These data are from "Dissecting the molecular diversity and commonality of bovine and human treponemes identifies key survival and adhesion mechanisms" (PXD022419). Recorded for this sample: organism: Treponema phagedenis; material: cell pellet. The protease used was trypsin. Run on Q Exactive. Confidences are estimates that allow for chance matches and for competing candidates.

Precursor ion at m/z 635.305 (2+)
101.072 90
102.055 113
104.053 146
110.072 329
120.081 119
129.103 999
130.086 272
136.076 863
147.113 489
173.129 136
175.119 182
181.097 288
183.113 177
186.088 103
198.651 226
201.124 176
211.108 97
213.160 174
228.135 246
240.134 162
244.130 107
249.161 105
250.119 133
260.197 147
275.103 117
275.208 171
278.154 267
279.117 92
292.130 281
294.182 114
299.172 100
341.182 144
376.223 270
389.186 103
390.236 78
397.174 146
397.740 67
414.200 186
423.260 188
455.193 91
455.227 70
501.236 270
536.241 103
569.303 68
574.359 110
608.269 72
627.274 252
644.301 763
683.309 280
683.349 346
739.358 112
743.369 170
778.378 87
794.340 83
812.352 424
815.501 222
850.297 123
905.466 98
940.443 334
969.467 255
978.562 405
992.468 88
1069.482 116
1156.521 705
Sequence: ISEKEFEEMK [0.99]
Mods: none | Molecular formula: C55H88N12O20S | Bonds covered: 8 of 9 | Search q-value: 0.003 | Measured neutral mass: 1268.595 Da | Order taken from the database: none
Assignments: 102.055 E immonium, 104.053 M immonium, 120.081 F immonium, 129.103 y1-H2O, 130.086 y1-NH3, 147.113 y1, 173.129 a2, 183.113 b2-H2O, 201.124 b2, 278.154 y2, 389.186 y3-H2O, 536.241 y4, 683.309 y5, 794.340 y6-H2O, 812.352 y6, 940.443 y7, 992.468 b8, 1069.482 y8, 1156.521 y9